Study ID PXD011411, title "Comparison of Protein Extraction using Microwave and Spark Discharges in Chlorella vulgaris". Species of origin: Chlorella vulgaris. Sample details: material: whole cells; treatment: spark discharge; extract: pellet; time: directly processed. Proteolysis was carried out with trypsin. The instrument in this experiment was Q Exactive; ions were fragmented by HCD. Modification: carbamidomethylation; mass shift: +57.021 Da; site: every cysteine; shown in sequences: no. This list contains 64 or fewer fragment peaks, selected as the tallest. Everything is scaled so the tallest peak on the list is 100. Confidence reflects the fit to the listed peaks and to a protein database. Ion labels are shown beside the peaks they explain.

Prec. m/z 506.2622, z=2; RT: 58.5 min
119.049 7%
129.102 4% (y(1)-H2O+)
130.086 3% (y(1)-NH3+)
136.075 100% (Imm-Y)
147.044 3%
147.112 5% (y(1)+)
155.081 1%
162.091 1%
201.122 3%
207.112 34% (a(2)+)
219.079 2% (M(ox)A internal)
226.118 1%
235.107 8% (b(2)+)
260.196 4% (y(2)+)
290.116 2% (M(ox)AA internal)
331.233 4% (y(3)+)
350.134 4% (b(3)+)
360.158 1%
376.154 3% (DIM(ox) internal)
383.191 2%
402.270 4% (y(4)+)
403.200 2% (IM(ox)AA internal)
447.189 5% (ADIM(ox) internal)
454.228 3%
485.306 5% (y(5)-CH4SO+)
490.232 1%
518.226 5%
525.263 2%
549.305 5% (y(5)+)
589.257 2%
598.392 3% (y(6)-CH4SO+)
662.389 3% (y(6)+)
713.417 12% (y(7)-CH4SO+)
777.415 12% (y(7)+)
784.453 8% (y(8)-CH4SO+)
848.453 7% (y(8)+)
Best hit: YADIM(ox)AALK
ID confidence: 0.99
PTMs: oxidation on M5
Chemical formula: C45H74N10O14S
Mass error: -0.8 ppm
Intensity explained: 88%
Bond coverage: 8 of 8